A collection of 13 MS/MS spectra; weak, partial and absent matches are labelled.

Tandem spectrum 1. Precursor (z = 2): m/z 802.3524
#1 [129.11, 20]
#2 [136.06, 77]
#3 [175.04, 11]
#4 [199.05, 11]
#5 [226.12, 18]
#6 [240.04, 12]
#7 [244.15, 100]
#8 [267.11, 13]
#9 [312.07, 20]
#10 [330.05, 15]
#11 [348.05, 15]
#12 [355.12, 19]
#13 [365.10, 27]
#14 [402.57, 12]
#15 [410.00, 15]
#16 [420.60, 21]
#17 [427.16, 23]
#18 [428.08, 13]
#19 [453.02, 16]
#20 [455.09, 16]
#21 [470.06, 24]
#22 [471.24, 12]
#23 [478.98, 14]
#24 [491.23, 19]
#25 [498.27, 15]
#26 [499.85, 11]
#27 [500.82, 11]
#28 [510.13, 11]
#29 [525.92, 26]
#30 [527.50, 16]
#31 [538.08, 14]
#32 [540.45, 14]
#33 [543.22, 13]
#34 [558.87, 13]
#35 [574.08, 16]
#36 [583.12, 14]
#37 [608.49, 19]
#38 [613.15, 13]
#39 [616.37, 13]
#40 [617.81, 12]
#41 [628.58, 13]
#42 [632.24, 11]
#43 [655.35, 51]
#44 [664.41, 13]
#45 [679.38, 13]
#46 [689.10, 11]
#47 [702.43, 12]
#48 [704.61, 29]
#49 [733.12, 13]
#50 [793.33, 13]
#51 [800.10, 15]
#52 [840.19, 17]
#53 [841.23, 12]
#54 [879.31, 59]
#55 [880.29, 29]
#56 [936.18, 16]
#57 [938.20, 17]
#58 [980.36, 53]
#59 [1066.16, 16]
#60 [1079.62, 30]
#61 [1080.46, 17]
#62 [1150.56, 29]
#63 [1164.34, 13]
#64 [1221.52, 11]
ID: S[+79.9663]QSAAVTPSSSTSSAR [60%]; or SQS[+79.9663]AAVTPSSSTSSAR [35%]
Organism: Mus musculus
Annotated peaks (first sequence): 879.31: y9, 980.36: y10, 1079.62: y11, 880.29: y9 isotope, 1150.56: y12, 365.10: b3-H2O, 427.16: b5-H3PO4, 608.49: y6, 355.12: a3, 1080.46: y11 isotope, 540.45: y11 2+, 793.33: prec-H2O 2+, 1221.52: y13, 175.04: y1

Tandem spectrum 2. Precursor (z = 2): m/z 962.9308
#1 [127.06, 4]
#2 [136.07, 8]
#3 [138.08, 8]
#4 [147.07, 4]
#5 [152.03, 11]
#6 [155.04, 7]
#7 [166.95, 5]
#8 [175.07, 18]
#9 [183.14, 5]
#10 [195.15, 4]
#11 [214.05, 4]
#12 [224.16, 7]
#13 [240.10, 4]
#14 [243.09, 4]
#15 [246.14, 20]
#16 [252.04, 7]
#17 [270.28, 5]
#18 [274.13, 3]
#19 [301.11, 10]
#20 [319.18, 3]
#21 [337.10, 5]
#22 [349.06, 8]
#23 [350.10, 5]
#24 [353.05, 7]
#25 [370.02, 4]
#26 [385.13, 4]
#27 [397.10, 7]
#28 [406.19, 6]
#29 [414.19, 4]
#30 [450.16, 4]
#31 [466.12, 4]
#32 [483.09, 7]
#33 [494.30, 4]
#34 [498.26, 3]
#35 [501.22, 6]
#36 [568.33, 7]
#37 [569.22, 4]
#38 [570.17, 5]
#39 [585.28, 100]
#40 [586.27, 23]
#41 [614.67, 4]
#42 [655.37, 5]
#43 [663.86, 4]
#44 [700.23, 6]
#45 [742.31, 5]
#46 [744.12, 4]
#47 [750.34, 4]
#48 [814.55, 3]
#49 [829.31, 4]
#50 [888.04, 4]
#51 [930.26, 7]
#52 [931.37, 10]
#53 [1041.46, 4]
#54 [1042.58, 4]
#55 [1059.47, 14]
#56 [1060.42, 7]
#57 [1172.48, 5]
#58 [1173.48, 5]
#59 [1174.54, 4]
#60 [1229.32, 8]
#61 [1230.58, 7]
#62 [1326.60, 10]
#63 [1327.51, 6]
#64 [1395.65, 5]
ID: SSGSLS[+79.9663]PGLETEDPLEAR [85%]; or S[+79.9663]SGSLSPGLETEDPLEAR [5%]
Organism: Mus musculus
Annotated peaks (first sequence): 585.28: y5, 586.27: y5 isotope, 246.14: y2, 175.07: b2 or y1, 1059.47: y9, 1326.60: y12, 301.11: b4-H2O, 1060.42: y9 isotope, 930.26: y8, 568.33: y5-NH3, 501.22: b6-H3PO4, 1327.51: y12 isotope, 700.23: y6, 1395.65: y13-H3PO4, 1172.48: y10, 655.37: b8-H3PO4, 663.86: y12 2+, 147.07: a2, 414.19: b5-H2O, 214.05: b3-H2O, 1041.46: y9-H2O, 829.31: y7, 319.18: b4

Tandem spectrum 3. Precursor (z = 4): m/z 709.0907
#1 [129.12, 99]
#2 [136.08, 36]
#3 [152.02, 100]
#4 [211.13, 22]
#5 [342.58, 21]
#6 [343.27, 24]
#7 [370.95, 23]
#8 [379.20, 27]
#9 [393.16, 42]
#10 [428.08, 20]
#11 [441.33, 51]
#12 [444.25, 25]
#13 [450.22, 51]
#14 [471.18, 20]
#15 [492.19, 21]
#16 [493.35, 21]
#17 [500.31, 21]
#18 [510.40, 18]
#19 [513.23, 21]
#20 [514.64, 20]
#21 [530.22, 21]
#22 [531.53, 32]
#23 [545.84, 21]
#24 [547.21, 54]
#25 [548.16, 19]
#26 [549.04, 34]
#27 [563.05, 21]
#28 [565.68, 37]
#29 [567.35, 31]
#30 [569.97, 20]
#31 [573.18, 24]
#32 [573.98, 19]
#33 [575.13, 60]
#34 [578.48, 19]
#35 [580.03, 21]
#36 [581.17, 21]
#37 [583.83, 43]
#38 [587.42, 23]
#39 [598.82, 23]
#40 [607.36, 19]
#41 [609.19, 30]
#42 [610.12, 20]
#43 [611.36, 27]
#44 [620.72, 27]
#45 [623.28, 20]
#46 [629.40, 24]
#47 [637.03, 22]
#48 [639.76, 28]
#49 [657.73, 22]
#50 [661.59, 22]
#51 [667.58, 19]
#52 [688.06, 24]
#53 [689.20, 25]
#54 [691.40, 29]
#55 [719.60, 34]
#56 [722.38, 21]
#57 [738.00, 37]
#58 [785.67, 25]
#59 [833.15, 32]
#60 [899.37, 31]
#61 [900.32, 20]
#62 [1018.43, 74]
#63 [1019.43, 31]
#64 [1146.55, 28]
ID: RTSSDHTNPTS[+79.9663]PLLVKPSDLSEENK isolated at M+1 [90%]; or RTSSDHTNPT[+79.9663]SPLLVKPSDLSEENK isolated at M+1 [5%]
Organism: Mus musculus
Annotated peaks (first sequence): 129.12: a1 or y1-H2O, 1018.43: y9, 547.21: b5, 450.22: b8 2+, 583.83: b11-H3PO4 2+, 393.16: b7 2+, 738.00: b13 2+, 899.37: b8, 1019.43: y9 isotope, 1146.55: y10, 530.22: b5-NH3 or b14 3+, 342.58: b6 2+, 900.32: b8 isotope, 623.28: y11 2+, 548.16: b5 isotope

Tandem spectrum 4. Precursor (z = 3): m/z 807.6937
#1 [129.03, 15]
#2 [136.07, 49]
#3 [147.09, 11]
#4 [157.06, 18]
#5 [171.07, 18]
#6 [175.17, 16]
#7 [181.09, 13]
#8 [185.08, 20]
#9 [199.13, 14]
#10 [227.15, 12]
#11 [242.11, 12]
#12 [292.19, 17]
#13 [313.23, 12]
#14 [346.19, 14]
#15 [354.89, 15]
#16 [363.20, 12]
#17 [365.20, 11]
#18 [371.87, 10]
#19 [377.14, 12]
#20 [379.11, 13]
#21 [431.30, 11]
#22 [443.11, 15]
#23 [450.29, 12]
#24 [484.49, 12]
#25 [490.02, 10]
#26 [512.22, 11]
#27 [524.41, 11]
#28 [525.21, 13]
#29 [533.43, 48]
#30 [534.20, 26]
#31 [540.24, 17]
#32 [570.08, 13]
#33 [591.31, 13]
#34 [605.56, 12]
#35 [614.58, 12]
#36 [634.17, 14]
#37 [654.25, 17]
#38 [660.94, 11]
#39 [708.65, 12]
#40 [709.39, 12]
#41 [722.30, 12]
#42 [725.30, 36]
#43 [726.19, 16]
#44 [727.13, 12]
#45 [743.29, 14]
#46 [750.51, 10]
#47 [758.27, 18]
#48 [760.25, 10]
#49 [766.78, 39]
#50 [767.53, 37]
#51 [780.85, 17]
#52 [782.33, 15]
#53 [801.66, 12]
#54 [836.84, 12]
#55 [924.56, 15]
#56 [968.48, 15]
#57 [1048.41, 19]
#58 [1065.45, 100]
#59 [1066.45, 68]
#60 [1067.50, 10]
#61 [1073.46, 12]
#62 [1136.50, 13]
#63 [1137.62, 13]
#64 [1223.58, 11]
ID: not identified

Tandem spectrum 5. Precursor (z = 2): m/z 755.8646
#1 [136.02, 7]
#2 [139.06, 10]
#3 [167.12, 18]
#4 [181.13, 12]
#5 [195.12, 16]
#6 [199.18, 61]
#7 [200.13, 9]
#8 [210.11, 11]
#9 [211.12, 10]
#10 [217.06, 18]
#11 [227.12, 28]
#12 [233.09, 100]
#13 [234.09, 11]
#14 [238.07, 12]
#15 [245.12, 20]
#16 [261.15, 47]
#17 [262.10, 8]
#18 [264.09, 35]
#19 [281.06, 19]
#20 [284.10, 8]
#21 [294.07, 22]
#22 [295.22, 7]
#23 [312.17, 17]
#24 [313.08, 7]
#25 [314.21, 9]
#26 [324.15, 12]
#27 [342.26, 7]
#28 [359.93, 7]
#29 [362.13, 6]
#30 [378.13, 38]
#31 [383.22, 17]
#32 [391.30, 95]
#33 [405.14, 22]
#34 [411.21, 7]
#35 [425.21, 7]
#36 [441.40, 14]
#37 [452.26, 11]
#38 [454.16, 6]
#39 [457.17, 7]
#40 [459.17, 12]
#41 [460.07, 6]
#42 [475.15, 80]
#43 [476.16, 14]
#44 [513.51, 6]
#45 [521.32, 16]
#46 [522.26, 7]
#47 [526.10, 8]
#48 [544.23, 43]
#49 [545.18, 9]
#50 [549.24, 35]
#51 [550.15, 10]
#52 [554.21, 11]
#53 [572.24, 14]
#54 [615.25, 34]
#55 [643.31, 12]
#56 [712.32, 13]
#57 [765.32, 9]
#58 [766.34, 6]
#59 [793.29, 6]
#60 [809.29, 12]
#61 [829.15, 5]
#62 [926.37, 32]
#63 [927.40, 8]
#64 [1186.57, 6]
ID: LLPYPTLAS[+79.9663]PPFD [85%]; or LLPYPT[+79.9663]LASPPFD [5%]; or LLPY[+79.9663]PTLASPPFD [5%]
Organism: Mus musculus
Annotated peaks (first sequence): 475.15: y4, 199.18: a2, 544.23: y5-H3PO4, 378.13: y3, 615.25: y6-H3PO4, 926.37: y9-H3PO4, 227.12: b2, 281.06: y2, 476.16: y4 isotope, 459.17: a4, 324.15: b3, 545.18: y5-H3PO4 isotope, 457.17: y4-H2O, 136.02: imm(Y), 1186.57: y11-H3PO4, 829.15: y8-H3PO4

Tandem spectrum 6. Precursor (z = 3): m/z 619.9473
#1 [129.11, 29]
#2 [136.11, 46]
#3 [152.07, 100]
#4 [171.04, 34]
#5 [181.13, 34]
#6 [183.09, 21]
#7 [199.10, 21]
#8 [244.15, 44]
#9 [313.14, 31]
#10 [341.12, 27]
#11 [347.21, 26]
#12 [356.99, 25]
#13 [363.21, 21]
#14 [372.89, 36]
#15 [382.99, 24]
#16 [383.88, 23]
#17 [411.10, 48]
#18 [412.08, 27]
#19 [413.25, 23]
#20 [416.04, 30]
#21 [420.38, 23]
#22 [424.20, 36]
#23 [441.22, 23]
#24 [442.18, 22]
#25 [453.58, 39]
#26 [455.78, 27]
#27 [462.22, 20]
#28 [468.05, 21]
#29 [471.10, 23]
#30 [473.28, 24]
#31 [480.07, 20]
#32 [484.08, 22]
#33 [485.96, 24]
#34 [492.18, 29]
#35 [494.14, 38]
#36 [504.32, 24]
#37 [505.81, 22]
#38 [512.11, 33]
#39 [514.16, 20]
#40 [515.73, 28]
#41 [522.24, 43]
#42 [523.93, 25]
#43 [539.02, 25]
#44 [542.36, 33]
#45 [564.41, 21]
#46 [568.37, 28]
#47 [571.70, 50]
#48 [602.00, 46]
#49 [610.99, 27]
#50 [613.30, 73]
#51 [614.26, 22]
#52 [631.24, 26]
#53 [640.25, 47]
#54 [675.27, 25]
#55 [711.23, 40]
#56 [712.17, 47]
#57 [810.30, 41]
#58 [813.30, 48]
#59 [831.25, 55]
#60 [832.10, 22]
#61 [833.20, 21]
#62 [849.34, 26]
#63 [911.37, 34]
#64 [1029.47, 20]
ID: no reliable match

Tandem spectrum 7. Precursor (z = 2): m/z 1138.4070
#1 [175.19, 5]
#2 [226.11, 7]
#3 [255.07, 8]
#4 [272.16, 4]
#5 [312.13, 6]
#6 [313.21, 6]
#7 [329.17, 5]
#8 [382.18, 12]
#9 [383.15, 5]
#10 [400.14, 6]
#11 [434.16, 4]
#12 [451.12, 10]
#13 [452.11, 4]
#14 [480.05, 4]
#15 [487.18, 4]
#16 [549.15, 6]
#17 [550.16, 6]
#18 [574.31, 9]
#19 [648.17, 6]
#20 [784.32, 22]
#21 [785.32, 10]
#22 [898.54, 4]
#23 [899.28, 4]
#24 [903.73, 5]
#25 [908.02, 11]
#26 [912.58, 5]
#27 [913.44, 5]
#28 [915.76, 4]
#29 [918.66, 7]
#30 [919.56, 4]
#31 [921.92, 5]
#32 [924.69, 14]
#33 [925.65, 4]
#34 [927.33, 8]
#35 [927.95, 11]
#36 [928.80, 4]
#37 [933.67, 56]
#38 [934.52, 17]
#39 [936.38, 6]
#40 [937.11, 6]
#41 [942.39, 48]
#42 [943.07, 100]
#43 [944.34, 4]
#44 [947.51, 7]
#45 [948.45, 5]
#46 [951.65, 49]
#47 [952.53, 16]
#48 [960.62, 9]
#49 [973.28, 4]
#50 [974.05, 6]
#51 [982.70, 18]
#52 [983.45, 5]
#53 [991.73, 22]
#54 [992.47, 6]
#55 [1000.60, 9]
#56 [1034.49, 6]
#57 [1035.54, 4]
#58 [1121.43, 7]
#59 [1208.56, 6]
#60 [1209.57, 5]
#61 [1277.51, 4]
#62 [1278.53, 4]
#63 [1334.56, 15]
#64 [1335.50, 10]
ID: S[+79.9663]RSS[+79.9663]S[+79.9663]VGS[+79.9663]SSSYPISSAGPR [40%]; or S[+79.9663]RS[+79.9663]SS[+79.9663]VGS[+79.9663]SSSYPISSAGPR [20%]; or SRS[+79.9663]S[+79.9663]S[+79.9663]VGS[+79.9663]SSSYPISSAGPR [15%]; or S[+79.9663]RS[+79.9663]S[+79.9663]SVGS[+79.9663]SSSYPISSAGPR [10%]
Annotated peaks (first sequence): 933.67: y17 2+, 784.32: y8, 1334.56: y14-H3PO4, 382.18: y4-H2O, 927.95: y18-H3PO4 2+, 785.32: y8 isotope, 1335.50: y14-H3PO4 isotope, 574.31: y6, 255.07: y2-NH3, 226.11: b2-H3PO4, 947.51: y9, 1121.43: y11, 400.14: y4, 312.13: y3-NH3, 313.21: b3-H3PO4, 1034.49: y10, 1208.56: y12, 550.16: a4, 329.17: y3, 1209.57: y12 isotope, 948.45: y9 isotope, 175.19: y1, 272.16: y2, 487.18: y5, 1035.54: y10 isotope, 480.05: b4-H3PO4, 1277.51: y13-H3PO4

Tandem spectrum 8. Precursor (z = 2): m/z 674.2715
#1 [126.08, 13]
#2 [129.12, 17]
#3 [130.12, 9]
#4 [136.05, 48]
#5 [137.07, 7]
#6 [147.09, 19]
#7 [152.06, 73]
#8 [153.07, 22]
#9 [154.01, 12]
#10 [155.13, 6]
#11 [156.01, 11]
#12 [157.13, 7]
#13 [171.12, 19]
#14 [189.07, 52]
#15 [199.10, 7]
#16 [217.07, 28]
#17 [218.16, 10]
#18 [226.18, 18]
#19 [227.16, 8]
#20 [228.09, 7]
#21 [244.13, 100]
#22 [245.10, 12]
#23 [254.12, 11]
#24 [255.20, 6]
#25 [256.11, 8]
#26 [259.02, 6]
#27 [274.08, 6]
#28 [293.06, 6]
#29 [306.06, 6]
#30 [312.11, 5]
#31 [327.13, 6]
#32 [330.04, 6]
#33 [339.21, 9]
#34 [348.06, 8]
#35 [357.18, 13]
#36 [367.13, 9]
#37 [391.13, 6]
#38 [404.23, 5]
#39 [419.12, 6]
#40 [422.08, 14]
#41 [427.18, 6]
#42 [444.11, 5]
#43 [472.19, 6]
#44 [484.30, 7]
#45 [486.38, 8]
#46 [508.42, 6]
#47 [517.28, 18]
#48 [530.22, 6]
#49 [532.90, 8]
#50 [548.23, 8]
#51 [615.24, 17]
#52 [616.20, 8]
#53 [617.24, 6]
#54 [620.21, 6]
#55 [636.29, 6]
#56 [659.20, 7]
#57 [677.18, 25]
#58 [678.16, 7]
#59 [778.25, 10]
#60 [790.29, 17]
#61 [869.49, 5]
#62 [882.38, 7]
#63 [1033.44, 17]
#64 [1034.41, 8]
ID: SEGS[+79.9663]EYEEIPK [99%]
Organism: Mus musculus
Annotated peaks: 244.13: y2, 189.07: a2, 136.05: imm(Y), 217.07: b2, 147.09: y1, 226.18: y2-H2O, 517.28: y9-H3PO4 2+, 1033.44: y9-H3PO4, 129.12: y1-H2O, 615.24: y5, 357.18: y3, 778.25: y6, 339.21: y3-H2O, 1034.41: y9-H3PO4 isotope, 256.11: b3-H2O, 616.20: y5 isotope, 486.38: y4, 199.10: b2-H2O, 274.08: b3, 472.19: b5-H3PO4

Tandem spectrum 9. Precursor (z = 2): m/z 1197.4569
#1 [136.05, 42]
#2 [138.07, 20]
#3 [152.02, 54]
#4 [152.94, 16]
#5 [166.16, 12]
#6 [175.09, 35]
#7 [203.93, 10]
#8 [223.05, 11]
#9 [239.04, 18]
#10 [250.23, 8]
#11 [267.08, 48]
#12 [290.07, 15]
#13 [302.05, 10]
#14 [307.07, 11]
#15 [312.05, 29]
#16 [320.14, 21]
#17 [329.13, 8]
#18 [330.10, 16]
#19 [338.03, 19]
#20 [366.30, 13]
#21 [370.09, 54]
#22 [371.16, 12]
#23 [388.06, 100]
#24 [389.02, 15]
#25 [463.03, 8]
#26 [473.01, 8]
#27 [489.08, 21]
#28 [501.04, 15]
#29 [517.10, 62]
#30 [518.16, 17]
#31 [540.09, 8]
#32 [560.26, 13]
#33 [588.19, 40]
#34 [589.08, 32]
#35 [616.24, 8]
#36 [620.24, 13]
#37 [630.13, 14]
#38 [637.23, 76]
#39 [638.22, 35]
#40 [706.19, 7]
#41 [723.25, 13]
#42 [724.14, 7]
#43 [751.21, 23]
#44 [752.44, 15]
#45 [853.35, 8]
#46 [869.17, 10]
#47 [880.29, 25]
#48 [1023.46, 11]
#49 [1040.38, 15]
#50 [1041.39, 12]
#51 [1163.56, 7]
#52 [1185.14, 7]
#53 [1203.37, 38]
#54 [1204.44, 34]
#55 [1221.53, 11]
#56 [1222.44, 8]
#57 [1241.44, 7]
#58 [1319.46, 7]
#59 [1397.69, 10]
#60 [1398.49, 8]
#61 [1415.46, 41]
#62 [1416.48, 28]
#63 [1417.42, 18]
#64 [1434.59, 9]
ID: no peptide assigned

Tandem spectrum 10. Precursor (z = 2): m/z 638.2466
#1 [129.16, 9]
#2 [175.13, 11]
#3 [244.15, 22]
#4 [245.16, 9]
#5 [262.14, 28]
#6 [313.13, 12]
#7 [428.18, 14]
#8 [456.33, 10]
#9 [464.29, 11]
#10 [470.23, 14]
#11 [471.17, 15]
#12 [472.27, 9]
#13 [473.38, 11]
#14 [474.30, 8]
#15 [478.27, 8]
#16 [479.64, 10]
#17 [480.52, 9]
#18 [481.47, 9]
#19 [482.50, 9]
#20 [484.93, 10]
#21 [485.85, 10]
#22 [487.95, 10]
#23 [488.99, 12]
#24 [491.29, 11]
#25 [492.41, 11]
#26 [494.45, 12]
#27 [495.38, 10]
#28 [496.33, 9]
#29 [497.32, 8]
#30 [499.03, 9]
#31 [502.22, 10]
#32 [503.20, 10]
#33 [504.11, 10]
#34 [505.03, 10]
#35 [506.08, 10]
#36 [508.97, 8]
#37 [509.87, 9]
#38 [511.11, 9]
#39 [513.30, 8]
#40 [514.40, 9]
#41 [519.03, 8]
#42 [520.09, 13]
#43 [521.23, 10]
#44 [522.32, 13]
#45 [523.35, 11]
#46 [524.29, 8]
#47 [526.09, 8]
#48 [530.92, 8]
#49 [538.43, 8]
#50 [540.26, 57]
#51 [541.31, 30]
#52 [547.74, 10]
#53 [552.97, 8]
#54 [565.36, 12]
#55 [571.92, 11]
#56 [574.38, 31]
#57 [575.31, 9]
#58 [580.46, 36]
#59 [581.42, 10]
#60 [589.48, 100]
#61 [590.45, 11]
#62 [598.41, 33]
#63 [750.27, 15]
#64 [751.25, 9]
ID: RSS[+79.9663]DTEEESR [75%]; or RS[+79.9663]SDTEEESR [20%]
Organism: Mus musculus
Annotated peaks (first sequence): 589.48: prec-H3PO4 2+, 262.14: y2, 244.15: b2, 750.27: y6, 428.18: b4-H3PO4, 520.09: y4, 313.13: b3-H3PO4, 175.13: y1, 502.22: y4-H2O or b9-H3PO4 2+, 751.25: y6 isotope, 129.16: a1, 526.09: b4

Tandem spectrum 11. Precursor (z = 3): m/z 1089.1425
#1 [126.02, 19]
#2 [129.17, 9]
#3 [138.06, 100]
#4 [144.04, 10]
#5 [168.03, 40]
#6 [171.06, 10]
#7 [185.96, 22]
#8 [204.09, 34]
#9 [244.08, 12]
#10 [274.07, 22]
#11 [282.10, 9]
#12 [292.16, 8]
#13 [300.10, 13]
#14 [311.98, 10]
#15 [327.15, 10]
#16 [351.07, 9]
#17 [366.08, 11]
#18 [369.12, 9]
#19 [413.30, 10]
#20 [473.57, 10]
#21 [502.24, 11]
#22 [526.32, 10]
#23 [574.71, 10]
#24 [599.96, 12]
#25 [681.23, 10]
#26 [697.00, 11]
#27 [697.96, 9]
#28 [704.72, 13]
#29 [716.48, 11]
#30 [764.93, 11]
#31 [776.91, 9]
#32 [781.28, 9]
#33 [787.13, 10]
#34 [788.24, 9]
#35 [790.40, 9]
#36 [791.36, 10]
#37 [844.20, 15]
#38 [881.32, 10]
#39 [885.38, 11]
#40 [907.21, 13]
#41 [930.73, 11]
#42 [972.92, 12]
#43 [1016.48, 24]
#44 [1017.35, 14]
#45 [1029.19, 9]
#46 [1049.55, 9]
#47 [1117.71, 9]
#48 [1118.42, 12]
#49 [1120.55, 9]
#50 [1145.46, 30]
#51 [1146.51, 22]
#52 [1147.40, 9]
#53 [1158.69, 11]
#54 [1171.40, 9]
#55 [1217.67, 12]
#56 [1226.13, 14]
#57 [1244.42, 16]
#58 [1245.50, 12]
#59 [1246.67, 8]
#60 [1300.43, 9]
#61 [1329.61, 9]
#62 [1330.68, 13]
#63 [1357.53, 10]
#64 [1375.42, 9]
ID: ERTDLTQGDEVIDTTSEAGETSSTSETT[+79.9663]PK [80%]; or ERTDLTQGDEVIDTTSEAGETSSTSET[+79.9663]TPK [10%]
Organism: Mus musculus
Annotated peaks (first sequence): 1145.46: b10, 1016.48: b9, 1146.51: b10 isotope, 1244.42: b11, 844.20: b7, 244.08: y2, 1245.50: b11 isotope, 1118.42: y10, 716.48: b6, 502.24: b4, 881.32: b16 2+, 327.15: y3-H3PO4, 1357.53: b12 or y13-H2O, 526.32: y4, 369.12: b3-H2O, 1329.61: a12, 1375.42: y13

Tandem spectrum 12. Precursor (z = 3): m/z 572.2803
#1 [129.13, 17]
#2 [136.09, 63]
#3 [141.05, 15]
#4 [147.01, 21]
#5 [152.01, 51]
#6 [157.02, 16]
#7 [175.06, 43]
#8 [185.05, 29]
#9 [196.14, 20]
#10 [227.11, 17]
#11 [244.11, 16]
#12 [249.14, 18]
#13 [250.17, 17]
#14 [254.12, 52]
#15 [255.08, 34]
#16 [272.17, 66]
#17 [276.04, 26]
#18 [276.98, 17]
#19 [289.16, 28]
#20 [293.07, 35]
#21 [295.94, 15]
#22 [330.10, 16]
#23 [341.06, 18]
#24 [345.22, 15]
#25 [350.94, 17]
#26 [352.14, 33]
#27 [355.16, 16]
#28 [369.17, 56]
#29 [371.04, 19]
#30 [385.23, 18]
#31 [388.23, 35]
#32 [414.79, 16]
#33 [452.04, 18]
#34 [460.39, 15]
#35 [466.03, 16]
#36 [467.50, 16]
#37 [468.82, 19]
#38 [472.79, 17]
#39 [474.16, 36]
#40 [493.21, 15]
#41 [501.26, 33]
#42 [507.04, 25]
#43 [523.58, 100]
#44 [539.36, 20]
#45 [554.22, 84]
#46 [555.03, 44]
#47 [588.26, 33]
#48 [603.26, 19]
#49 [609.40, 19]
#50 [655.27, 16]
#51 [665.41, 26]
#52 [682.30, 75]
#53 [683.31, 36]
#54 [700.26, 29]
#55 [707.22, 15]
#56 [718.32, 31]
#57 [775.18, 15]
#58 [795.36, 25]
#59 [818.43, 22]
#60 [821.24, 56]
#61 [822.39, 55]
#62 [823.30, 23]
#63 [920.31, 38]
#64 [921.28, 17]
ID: RPSTS[+79.9663]PDVLQGQPPR [80%]; or RPST[+79.9663]SPDVLQGQPPR [10%]; or RPS[+79.9663]TSPDVLQGQPPR [10%]
Organism: Mus musculus
Annotated peaks (first sequence): 554.22: y5, 682.30: y6, 272.17: y2, 369.17: y3, 821.24: b7, 254.12: b2, 175.06: y1, 920.31: b8, 683.31: y6 isotope, 588.26: y11-H3PO4 2+, 185.05: y3 2+, 795.36: y7, 341.06: b3, 249.14: y4 2+, 921.28: b8 isotope, 129.13: a1, 157.02: y1-H2O

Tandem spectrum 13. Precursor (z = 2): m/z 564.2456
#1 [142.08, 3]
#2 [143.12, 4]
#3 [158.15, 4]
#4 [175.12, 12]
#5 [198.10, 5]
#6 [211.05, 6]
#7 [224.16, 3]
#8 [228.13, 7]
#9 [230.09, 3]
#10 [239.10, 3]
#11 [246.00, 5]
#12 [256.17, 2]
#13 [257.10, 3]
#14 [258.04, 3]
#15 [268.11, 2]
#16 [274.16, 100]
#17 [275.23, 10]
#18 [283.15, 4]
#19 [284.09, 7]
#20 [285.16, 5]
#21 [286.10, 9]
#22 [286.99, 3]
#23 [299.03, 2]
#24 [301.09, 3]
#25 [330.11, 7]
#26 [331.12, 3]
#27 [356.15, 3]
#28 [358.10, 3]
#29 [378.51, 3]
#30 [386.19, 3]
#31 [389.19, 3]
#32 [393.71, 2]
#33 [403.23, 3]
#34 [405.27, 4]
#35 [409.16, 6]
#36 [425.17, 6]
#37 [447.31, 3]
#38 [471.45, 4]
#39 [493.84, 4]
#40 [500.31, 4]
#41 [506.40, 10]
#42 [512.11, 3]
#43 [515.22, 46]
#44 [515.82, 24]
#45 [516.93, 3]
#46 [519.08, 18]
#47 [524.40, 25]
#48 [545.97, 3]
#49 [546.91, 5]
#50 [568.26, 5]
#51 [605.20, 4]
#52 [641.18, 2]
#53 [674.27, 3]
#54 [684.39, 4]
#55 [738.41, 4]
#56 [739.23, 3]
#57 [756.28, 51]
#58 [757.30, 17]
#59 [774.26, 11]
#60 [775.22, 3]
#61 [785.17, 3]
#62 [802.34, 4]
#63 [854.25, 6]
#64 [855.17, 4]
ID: ARQS[+79.9663]SEDVR [95%]; or ARQSS[+79.9663]EDVR [5%]
Organism: Mus musculus
Annotated peaks (first sequence): 274.16: y2, 756.28: b7-H3PO4, 515.22: prec-H3PO4 2+, 757.30: b7-H3PO4 isotope, 175.12: y1, 228.13: b2, 211.05: b2-NH3, 854.25: b7, 425.17: b4-H3PO4, 802.34: y7-H3PO4, 605.20: y5, 500.31: y4-H2O, 855.17: b7 isotope, 512.11: b5-H3PO4, 389.19: y3, 356.15: b3, 674.27: y6-H3PO4, 256.17: y2-H2O, 641.18: b6-H3PO4

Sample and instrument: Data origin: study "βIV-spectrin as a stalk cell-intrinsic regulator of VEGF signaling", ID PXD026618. The sample material stems from Mus musculus. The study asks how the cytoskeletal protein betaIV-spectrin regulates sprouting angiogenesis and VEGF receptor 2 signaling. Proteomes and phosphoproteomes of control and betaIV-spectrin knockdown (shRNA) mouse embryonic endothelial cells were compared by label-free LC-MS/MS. Spectrometer: Orbitrap Fusion Lumos. Expect fragment mass errors of up to 0.5 m/z.